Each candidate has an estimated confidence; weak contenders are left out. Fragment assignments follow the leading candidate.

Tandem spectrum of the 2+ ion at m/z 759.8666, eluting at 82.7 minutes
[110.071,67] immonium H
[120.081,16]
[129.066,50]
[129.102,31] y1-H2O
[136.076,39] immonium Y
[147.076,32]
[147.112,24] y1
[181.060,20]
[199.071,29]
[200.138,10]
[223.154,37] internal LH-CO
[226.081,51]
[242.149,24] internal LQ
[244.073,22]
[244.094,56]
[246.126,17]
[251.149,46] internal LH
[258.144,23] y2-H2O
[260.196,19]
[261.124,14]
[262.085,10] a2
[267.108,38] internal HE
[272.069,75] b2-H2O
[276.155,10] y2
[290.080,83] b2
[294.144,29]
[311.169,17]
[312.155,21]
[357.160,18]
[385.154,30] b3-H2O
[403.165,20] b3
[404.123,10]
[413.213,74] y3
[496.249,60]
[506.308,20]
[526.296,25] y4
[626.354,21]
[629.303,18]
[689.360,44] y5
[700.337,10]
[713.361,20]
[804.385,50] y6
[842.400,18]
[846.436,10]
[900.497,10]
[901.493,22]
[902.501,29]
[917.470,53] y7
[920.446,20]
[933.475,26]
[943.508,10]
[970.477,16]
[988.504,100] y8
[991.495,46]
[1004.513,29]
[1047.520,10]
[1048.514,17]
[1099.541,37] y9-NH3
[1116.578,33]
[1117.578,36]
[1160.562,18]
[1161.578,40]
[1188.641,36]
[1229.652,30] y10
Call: EC[+57.0215]LQALDYLHEK
Confidence: 0.99
Lower-ranked matches: n/a
Mods: carbamidomethylation on C2
Molecular formula: C66H103N17O22S
Calculated mass: 1517.7184 Da
Share of listed intensity explained: 49%
Cleavages seen: 10 of 11

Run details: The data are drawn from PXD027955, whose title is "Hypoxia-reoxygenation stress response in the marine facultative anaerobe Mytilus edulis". The sample under study is from Mytilus edulis. Recorded for this sample: material: digestive gland mitochondria; extract: phosphoprotein enrichment; treatment: normoxic control. Proteins were subjected to digestion with trypsin. The data come from Q Exactive.